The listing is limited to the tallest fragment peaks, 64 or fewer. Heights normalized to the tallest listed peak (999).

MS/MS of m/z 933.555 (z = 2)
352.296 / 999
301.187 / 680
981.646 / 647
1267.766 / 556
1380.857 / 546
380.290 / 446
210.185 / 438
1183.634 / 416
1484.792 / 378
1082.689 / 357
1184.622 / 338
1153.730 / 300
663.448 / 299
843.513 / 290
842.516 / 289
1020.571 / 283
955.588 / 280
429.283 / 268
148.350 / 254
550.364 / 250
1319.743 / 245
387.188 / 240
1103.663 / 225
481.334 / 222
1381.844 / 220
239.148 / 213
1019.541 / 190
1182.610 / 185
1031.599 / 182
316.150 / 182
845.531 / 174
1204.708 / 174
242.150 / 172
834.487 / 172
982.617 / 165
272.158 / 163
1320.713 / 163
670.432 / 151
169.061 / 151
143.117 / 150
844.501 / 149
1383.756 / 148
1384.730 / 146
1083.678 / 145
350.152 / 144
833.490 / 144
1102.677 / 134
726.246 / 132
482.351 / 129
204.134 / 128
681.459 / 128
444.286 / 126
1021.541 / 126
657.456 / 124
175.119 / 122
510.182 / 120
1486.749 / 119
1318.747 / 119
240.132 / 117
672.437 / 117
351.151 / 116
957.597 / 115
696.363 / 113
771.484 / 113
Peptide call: TVDAVLNATPIVLGLITR
Confidence in the match: 99%
Modified residues: none; Measured neutral mass: 1865.095 Da; Order not shown by the fragments: T1-V2, P10-V12, L13-T17
Annotated peaks:
352.296 / 999 <unknown>
301.187 / 680 <unknown>
981.646 / 647 <y9>
1267.766 / 556 <y12>
1380.857 / 546 <y13>
380.290 / 446 <unknown>
210.185 / 438 <unknown>
1183.634 / 416 <unknown>
1484.792 / 378 <unknown>
1082.689 / 357 <y10>
1184.622 / 338 <unknown>
1153.730 / 300 <y11>
663.448 / 299 <unknown>
843.513 / 290 <unknown>
842.516 / 289 <unknown>
1020.571 / 283 <unknown>
955.588 / 280 <unknown>
429.283 / 268 <unknown>
148.350 / 254 <unknown>
550.364 / 250 <unknown>
1319.743 / 245 <unknown>
387.188 / 240 <b4>
1103.663 / 225 <unknown>
481.334 / 222 <unknown>
1381.844 / 220 <unknown>
239.148 / 213 <unknown>
1019.541 / 190 <unknown>
1182.610 / 185 <unknown>
1031.599 / 182 <unknown>
316.150 / 182 <b3>
845.531 / 174 <unknown>
1204.708 / 174 <unknown>
242.150 / 172 <unknown>
834.487 / 172 <unknown>
982.617 / 165 <unknown>
272.158 / 163 <unknown>
1320.713 / 163 <unknown>
670.432 / 151 <unknown>
169.061 / 151 <unknown>
143.117 / 150 <unknown>
844.501 / 149 <unknown>
1383.756 / 148 <unknown>
1384.730 / 146 <unknown>
1083.678 / 145 <unknown>
350.152 / 144 <unknown>
833.490 / 144 <y16^2>
1102.677 / 134 <unknown>
726.246 / 132 <unknown>
482.351 / 129 <unknown>
204.134 / 128 <unknown>
681.459 / 128 <unknown>
444.286 / 126 <unknown>
1021.541 / 126 <unknown>
657.456 / 124 <unknown>
175.119 / 122 <y1>
510.182 / 120 <unknown>
1486.749 / 119 <unknown>
1318.747 / 119 <unknown>
240.132 / 117 <unknown>
672.437 / 117 <y6>
351.151 / 116 <unknown>
957.597 / 115 <unknown>
696.363 / 113 <b7-17>
771.484 / 113 <unknown>

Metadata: The protein sample was treated with trypsin for digestion. Which fragmentation method? HCD.